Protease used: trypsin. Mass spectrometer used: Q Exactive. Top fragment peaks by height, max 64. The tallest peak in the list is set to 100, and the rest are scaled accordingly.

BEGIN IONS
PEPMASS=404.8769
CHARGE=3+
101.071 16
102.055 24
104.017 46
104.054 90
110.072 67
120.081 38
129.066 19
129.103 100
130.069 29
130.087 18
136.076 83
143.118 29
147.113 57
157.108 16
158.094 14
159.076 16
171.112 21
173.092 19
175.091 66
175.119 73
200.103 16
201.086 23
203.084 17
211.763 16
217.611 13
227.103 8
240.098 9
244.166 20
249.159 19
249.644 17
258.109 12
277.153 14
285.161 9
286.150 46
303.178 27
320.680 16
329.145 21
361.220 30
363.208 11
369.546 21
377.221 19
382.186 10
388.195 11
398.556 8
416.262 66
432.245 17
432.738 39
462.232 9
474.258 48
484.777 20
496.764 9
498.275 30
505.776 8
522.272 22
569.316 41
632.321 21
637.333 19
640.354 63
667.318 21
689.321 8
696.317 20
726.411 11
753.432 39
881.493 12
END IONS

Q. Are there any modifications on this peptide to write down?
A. No, none to report.

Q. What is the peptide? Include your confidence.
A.
1) MAEQLAAHSVR, 99%

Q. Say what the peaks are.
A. 104.054 [Imm-M] | 175.119 [y1] | 110.072 [Imm-H] | 175.091 [a2] | 640.354 [y6] | 569.316 [y5] | 432.738 [y8-NH3++] | 753.432 [y7] | 361.220 [y3] | 498.275 [y4] | 102.055 [Imm-E] | 329.145 [int. AEQ] | 377.221 [y7++] | 203.084 [b2] | 432.245 [y8-H2O++] | 249.644 [y4++] | 101.071 [Imm-Q] | 157.108 [y1-H2O] | 320.680 [y6++] | 158.094 [y1-NH3] | 881.493 [y8] | 285.161 [y5++] | 496.764 [y9-H2O++] | 505.776 [y9++]